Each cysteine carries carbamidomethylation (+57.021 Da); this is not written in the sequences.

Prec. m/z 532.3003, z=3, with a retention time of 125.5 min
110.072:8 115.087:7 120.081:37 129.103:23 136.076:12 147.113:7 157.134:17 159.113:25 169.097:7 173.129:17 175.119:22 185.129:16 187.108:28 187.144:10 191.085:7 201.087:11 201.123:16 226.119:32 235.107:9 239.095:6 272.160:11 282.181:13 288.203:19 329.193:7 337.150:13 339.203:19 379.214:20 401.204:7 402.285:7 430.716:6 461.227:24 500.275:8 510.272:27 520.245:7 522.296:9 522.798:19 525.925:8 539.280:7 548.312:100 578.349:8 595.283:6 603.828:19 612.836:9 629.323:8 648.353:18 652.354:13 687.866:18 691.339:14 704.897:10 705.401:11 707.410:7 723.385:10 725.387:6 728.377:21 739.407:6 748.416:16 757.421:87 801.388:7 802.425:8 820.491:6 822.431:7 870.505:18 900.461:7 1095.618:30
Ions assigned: y1-H2O 129.103 | y1 147.113 | int. LA-CO 157.134 | a2 159.113 | b2-H2O 169.097 | int. SL-CO 173.129 | int. LA 185.129 | b2 187.108 | int. AE 201.087 | int. SL 201.123 | int. PQ 226.119 | int. SLA 272.160 | b3-H2O 282.181 | int. PQL 339.203 | y6²⁺ 379.214 | int. SLAE 401.204 | y3 402.285 | b5 500.275 | y9²⁺ 548.312 | y10-H2O²⁺ 603.828 | y10²⁺ 612.836 | y11²⁺ 648.353 | y12²⁺ 704.897 | y12²⁺ isotope 705.401 | b7 725.387 | y6-H2O 739.407 | y13²⁺ 748.416 | y6 757.421 | y7 870.505 | y9 1095.618
Top hit: VSLAEPQLPEEVRK [99%]
Calculated monoisotopic mass: 1593.8726 Da; Bonds covered: 9 of 13; Neutral mass: 1593.879 Da; Residues whose order the peaks leave open: P6-Q7, P9-E11, V12-R13

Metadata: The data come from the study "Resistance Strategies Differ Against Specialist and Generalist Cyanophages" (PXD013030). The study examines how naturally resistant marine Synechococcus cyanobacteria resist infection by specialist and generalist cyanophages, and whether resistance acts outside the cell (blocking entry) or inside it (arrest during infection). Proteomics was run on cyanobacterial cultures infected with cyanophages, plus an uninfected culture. Experimental condition: organism: Synechococcus; treatment: cyanophage infection. Digest: trypsin. How were the spectra acquired? On Q Exactive, using HCD.